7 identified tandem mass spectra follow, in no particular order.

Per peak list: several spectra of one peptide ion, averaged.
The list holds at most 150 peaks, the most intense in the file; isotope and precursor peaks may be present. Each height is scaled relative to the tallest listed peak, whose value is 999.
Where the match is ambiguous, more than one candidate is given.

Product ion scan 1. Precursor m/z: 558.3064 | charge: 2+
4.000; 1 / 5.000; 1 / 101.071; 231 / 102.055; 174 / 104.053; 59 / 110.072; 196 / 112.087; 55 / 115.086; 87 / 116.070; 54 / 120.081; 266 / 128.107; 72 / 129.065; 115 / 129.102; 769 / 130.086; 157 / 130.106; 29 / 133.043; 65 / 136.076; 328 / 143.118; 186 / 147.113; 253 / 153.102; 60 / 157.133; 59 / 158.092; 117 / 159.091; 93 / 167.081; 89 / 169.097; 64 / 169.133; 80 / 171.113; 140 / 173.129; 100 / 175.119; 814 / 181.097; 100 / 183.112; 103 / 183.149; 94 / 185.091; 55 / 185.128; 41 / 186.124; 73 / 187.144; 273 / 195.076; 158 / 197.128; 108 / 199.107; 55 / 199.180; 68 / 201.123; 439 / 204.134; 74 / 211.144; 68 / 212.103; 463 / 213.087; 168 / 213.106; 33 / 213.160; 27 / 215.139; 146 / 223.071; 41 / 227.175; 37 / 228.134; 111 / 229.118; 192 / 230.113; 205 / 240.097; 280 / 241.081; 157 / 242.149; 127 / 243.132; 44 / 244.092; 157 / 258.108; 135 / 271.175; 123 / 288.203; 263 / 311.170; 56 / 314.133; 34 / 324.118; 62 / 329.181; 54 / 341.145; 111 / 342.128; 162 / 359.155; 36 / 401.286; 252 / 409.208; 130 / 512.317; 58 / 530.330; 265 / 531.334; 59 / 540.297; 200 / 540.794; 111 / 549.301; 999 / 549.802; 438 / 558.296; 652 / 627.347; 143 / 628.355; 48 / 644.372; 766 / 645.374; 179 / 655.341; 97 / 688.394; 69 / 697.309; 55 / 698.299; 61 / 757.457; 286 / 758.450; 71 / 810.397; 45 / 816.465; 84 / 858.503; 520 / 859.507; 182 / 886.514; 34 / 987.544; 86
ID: QETLNEILR, 99%
Assignments: 549.301: parent-H2O++ | 175.119: y1 | 644.372: y5 | 858.503: y7 | 549.802: parent-H2O++ iso1 | 757.457: y6 | 240.097: b2-H2O | 187.144: internal-TL-CO | 530.330: y4 | 288.203: y2 | 401.286: y3 | 101.071: a1 | 230.113: a2 | 859.507: y7 iso1 | 645.374: y5 iso1 | 102.055: imm. E | 342.128: b3-NH3 | 241.081: b2-NH3 | 244.092: internal-NE | 215.139: internal-TL | 627.347: y5-NH3 | 258.108: b2 | 271.175: y2-NH3 | 158.092: y1-NH3 | 228.134: internal-LN | 341.145: b3-H2O | 197.128: internal-TL-H2O | 987.544: y8 | 758.450: y6 iso1 | 199.180: internal-IL-CO | 698.299: b6-NH3 | 531.334: y4 iso1 | 512.317: y4-H2O | 311.170: internal-TLN-H2O | 112.087: imm. R-NH3 | 697.309: b6-H2O | 329.181: internal-TLN | 628.355: y5-NH3 iso1 | 810.397: b7-H2O | 243.132: internal-EI | 227.175: internal-IL | 359.155: b3

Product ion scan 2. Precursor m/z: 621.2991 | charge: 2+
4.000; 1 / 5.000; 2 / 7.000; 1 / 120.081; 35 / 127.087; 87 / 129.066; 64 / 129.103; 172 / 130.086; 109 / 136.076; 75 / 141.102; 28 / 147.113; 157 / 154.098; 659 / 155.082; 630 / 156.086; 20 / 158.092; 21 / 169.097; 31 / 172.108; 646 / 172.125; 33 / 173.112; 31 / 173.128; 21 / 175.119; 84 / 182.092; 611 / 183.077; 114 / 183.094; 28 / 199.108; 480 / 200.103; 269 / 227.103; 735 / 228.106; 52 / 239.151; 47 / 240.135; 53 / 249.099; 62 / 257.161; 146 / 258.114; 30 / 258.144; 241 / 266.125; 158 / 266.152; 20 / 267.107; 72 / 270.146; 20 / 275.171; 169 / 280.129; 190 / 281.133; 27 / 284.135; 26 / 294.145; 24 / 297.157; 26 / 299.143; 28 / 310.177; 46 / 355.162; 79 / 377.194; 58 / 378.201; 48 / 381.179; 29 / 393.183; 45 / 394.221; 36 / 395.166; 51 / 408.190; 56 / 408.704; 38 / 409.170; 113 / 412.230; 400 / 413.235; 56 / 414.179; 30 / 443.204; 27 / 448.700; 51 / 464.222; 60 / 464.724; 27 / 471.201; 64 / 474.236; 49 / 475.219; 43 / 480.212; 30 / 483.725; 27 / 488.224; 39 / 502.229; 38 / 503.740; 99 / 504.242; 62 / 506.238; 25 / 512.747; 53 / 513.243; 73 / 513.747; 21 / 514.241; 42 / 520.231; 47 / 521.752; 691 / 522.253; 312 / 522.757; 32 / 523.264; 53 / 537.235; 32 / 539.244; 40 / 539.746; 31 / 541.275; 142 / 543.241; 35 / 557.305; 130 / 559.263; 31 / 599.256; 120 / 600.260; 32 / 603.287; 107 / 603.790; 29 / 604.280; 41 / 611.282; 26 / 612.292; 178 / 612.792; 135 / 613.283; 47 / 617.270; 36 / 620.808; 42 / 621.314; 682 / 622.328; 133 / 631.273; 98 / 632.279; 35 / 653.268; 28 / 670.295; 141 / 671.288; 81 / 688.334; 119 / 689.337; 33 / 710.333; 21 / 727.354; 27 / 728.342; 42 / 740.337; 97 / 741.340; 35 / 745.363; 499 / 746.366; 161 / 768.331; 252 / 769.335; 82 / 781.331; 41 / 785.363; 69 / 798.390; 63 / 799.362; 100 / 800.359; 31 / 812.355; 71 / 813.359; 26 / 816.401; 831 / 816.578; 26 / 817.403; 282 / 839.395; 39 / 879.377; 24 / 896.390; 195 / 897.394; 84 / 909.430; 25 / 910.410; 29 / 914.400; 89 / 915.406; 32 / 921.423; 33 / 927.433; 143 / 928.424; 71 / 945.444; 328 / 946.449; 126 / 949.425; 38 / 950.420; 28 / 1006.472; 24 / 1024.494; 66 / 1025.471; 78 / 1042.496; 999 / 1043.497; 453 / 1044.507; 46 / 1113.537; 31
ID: QAPEAGFEHQK, 99%
Assignments: 1042.496: y9 | 816.401: y7 | 227.103: internal-PE | 521.752: y9++ | 172.108: a2 | 182.092: b2-H2O | 745.363: y6 | 199.108: internal-PE-CO | 1043.497: y9 iso1 | 412.230: y3 | 945.444: y8 | 522.253: y9++ iso1 | 817.403: y7 iso1 | 200.103: b2 | 258.144: y2-NH3 | 280.129: b3-NH3 | 612.292: parent-H2O++ | 129.103: y1-H2O | 275.171: y2 | 746.366: y6 iso1 | 266.125: internal-HQ | 147.113: y1 | 257.161: y2-H2O | 927.433: y8-H2O | 541.275: y4 | 612.792: parent-H2O++ iso1 | 946.449: y8 iso1 | 183.077: b2-NH3 | 409.170: b4-NH3 | 130.086: y1-NH3 | 631.273: internal-PEAGFE | 355.162: internal-PEAG | 1025.471: y9-NH3 | 513.243: y9-NH3++ | 267.107: internal-EH | 812.355: b8-H2O | 928.424: y8-NH3 | 1024.494: y9-H2O | 471.201: internal-GFEH | 129.066: internal-AG | 798.390: y7-H2O | 249.099: internal-EH-H2O | 464.222: y8-H2O++ | 413.235: y3 iso1 | 408.190: b4-H2O | 523.264: y4-H2O | 512.747: y9-H2O++ | 228.106: internal-PE iso1 | 395.166: internal-EHQ | 1044.507: y9 iso2 | 728.342: y6-NH3 | 539.244: b10-H2O++ | 408.704: y7++ | 502.229: internal-PEAGF | 949.425: b9-H2O | 394.221: y3-H2O | 632.279: internal-PEAGFE iso1 | 120.081: imm. F | 522.757: y9++ iso2 | 537.235: b6-NH3 | 539.746: b10-H2O++ iso1 | 169.097: internal-AP | 1113.537: y10 | 173.112: a2 iso1 | 414.179: internal-FEH | 480.212: b5-NH3 | 183.094: b2-H2O iso1 | 141.102: internal-AP-CO | 950.420: b9-H2O iso1 | 464.724: y8-H2O++ iso1 | 727.354: y6-H2O | 281.133: b3-NH3 iso1 | 297.157: b3 | 813.359: b8-H2O iso1 | 513.747: y9-NH3++ iso1

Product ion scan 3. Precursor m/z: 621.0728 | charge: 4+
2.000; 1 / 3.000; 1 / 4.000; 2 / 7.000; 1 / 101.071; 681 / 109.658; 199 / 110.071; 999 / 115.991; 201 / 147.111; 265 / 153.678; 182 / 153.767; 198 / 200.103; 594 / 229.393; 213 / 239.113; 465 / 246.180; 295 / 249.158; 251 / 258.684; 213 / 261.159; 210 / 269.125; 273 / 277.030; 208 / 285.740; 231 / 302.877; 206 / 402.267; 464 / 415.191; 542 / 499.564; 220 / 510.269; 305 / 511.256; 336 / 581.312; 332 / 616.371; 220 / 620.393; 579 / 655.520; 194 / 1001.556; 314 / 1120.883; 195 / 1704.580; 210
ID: QASQLAQSASDTAQHGGKVVDGVVK, 90%
Assignments: 110.071: imm. H | 101.071: a1 | 200.103: b2 | 415.191: b4 | 402.267: y4 | 511.256: b5-NH3 | 581.312: b6-H2O | 510.269: b5-H2O | 246.180: y2 | 269.125: b3-H2O | 147.111: y1 | 616.371: y6

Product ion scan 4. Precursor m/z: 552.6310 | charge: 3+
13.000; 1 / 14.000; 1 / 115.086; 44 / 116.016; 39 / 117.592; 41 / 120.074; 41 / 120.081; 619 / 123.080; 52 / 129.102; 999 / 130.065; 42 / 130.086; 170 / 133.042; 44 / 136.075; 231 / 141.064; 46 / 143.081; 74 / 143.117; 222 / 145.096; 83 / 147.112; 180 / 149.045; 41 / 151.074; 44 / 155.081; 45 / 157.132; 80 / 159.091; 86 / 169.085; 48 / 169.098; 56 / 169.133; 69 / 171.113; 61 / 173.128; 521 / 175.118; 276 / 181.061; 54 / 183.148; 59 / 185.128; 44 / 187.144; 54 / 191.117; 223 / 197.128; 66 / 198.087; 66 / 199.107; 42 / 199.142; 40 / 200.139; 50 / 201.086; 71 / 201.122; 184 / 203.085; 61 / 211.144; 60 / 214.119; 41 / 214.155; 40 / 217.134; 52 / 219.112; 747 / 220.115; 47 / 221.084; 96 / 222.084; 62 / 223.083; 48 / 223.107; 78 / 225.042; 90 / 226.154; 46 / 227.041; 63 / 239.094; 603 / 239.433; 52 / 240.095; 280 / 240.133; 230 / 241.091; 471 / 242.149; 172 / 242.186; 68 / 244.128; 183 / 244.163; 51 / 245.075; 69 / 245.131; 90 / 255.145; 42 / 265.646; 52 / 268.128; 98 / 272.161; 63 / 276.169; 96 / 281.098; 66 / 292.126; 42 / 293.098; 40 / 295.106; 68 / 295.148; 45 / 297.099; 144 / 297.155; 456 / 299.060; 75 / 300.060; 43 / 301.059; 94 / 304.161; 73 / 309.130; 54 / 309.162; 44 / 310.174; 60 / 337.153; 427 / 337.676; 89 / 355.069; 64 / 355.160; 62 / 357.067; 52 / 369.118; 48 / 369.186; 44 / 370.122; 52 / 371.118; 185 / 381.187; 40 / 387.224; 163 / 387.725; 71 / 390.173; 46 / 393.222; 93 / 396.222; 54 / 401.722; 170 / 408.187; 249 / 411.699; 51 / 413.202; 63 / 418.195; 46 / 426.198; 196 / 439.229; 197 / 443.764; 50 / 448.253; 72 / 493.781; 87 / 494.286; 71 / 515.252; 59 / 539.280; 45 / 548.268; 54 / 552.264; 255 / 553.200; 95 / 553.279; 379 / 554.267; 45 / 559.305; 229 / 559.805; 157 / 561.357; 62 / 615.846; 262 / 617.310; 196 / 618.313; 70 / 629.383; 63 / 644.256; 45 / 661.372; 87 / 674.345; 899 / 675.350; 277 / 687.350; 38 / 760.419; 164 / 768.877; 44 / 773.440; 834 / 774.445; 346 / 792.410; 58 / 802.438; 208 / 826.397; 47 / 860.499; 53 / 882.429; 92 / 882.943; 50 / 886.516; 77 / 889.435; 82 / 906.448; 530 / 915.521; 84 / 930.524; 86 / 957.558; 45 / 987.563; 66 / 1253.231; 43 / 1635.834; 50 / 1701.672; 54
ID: Q(-17.03)GVSALMALKPETATR, 99%
Assignments: 674.345: y6 | 337.153: b4-H2O | 675.350: y6 iso1 | 175.118: y1 | 615.846: y11++ | 408.187: b5-H2O | 240.133: a3 | 559.305: y10++ | 802.438: y7 | 426.198: b5 | 244.128: internal-GVS | 401.722: y7++ | 559.805: y10++ iso1 | 268.128: b3 | 276.169: y2 | 337.676: y6++ | 493.781: y9++ | 915.521: y8 | 448.253: y4 | 494.286: y9++ iso1 | 272.161: internal-SAL | 355.160: b4 | 141.064: a2 | 539.280: b6

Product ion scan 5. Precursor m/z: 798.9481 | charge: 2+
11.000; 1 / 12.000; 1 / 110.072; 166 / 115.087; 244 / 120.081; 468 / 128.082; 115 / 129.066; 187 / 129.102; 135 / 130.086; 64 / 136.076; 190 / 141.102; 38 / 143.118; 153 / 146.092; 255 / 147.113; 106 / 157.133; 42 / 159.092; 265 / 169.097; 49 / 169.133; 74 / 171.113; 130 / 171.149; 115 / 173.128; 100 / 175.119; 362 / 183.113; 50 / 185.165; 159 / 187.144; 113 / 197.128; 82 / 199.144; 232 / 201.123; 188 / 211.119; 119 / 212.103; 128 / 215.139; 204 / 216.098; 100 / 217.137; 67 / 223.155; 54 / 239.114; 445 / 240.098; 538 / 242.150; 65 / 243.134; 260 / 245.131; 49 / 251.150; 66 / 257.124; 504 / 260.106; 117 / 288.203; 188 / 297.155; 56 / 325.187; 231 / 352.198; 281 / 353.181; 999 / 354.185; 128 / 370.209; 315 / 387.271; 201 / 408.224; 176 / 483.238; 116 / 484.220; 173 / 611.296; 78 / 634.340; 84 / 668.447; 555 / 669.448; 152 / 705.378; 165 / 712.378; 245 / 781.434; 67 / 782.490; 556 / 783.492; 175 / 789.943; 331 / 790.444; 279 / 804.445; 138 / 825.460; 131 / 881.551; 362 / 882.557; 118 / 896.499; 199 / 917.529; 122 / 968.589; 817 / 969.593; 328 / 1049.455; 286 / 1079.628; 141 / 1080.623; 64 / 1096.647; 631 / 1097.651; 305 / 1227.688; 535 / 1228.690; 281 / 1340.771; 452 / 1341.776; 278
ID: QQLMQSVNPALVLR, 99%
Assignments: 353.181: b3-NH3 | 968.589: y9 | 1096.647: y10 | 782.490: y7 | 668.447: y6 | 240.098: b2-NH3 | 1227.688: y11 | 257.124: b2 | 1340.771: y12 | 239.114: b2-H2O | 881.551: y8 | 175.119: y1 | 789.943: parent-H2O++ | 969.593: y9 iso1 | 370.209: b3 | 1097.651: y10 iso1 | 352.198: b3-H2O | 1228.690: y11 iso1 | 790.444: parent-H2O++ iso1 | 1341.776: y12 iso1 | 387.271: y3 | 288.203: y2 | 783.492: y7 iso1 | 484.220: b4-NH3 | 669.448: y6 iso1 | 1079.628: y10-NH3 | 354.185: b3-NH3 iso1 | 212.103: internal-NP | 882.557: y8 iso1 | 260.106: internal-MQ | 483.238: b4-H2O | 216.098: internal-QS | 611.296: b5-H2O | 217.137: internal-LM-CO | 242.150: internal-QL | 1080.623: y10-NH3 iso1 | 169.097: internal-PA | 245.131: internal-LM | 141.102: internal-PA-CO

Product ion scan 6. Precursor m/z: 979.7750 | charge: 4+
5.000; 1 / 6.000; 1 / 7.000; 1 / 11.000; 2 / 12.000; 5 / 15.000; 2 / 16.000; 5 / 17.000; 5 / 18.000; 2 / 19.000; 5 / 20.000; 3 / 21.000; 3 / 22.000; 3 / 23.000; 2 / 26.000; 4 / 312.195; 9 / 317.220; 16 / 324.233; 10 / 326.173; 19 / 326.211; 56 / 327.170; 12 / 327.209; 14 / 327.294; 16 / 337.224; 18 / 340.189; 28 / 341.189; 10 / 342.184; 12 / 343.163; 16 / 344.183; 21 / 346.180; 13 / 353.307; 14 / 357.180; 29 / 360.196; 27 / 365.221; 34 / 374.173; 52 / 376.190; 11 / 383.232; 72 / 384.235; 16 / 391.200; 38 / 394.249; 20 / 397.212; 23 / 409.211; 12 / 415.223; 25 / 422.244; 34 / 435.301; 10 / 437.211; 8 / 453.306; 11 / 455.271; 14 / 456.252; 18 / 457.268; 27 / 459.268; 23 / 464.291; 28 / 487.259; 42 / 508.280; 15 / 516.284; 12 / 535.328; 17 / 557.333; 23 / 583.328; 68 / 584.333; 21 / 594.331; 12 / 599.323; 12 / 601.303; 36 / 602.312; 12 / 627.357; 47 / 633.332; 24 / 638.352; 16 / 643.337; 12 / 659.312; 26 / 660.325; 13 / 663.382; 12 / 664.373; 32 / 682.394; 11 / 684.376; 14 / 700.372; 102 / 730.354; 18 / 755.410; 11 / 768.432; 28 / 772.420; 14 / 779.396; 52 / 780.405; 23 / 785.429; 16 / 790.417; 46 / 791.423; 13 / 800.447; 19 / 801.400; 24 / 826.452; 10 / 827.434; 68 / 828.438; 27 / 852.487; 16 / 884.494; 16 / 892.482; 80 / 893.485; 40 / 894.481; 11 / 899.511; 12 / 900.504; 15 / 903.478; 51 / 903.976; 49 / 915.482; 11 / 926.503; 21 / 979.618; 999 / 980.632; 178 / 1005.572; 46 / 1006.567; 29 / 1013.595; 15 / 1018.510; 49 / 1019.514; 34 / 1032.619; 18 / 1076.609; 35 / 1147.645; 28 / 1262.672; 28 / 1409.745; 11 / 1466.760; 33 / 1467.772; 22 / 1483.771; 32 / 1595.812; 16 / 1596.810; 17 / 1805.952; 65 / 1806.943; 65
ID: Q(-17.03)VYLNVGNFLLGVAALGLDAVPIEGFDAAILDAEFGLK, 90%
Assignments: 700.372: b6 | 892.482: y8 | 1806.943: y17 iso1 | 1805.952: y17 | 374.173: b3 | 779.396: y7 | 903.478: y17++ | 903.976: y17++ iso1 | 1018.510: b9 | 1005.572: y9 | 487.259: b4 | 893.485: y8 iso1 | 391.200: internal-YLN | 601.303: b5 | 1076.609: y10 | 1019.514: b9 iso1 | 1466.760: y14 | 664.373: y6 | 357.180: internal-GLDA | 1006.567: y9 iso1 | 464.291: y4 | 340.189: internal-PIE | 1262.672: y12 | 1147.645: y11 | 659.312: internal-PIEGFD | 397.212: internal-PIEG | 780.405: y7 iso1 | 459.268: a4 | 1467.772: y14 iso1 | 1596.810: y15 iso1 | 1595.812: y15 | 317.220: y3 | 327.209: internal-LNV | 660.325: internal-PIEGFD iso1 | 346.180: a3 | 602.312: b5 iso1 | 894.481: y8 iso2 | 1409.745: y13 | 341.189: internal-PIE iso1

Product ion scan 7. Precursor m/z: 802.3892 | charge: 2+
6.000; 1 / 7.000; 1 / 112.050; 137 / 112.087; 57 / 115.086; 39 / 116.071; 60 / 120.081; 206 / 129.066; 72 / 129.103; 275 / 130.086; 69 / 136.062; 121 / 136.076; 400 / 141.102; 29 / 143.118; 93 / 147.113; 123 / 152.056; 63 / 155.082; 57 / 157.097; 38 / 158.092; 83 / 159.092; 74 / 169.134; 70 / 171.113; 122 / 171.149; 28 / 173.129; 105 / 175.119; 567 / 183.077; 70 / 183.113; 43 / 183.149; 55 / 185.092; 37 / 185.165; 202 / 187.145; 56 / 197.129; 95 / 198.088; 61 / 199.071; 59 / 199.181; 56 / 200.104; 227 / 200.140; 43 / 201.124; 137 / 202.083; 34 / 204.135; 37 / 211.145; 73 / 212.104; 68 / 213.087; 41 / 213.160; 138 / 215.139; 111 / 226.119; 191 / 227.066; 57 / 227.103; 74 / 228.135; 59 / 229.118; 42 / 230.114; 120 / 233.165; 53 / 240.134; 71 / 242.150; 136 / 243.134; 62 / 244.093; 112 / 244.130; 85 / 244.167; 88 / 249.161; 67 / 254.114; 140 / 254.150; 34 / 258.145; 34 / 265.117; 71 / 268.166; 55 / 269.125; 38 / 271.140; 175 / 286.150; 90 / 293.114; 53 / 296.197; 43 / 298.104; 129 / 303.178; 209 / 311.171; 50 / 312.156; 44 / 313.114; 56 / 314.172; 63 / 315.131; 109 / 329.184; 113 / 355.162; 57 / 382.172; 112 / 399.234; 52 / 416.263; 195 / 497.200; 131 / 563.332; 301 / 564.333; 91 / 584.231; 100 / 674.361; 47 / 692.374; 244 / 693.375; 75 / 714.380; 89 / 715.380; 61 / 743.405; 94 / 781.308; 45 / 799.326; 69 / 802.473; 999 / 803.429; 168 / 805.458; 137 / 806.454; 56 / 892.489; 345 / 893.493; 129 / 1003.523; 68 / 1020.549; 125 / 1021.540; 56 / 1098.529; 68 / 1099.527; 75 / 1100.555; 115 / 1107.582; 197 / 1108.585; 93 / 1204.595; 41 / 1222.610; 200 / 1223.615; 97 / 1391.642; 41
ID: Q(-17.03)AAQDSQSLEFLQR, 99%
Assignments: 175.119: y1 | 892.489: y7 | 563.332: y4 | 692.374: y5 | 303.178: y2 | 120.081: imm. F | 1222.610: y10 | 1107.582: y9 | 416.263: y3 | 226.119: a3 | 271.140: internal-AAQ | 254.114: b3 | 805.458: y6 | 497.200: b5 | 893.493: y7 iso1 | 1020.549: y8 | 329.184: internal-QSL | 382.172: b4 | 315.131: internal-AQD | 584.231: b6 | 1223.615: y10 iso1 | 1108.585: y9 iso1 | 564.333: y4 iso1 | 286.150: y2-NH3 | 158.092: y1-NH3 | 693.375: y5 iso1 | 183.077: b2 | 799.326: b8 | 1003.523: y8-NH3 | 155.082: a2 | 112.087: imm. R-NH3 | 806.454: y6 iso1 | 1021.540: y8 iso1 | 399.234: y3-NH3 | 311.171: internal-QSL-H2O | 674.361: y5-H2O | 781.308: b8-H2O | 1204.595: y10-H2O

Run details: The sample comes from Escherichia coli. The fragments were produced by HCD.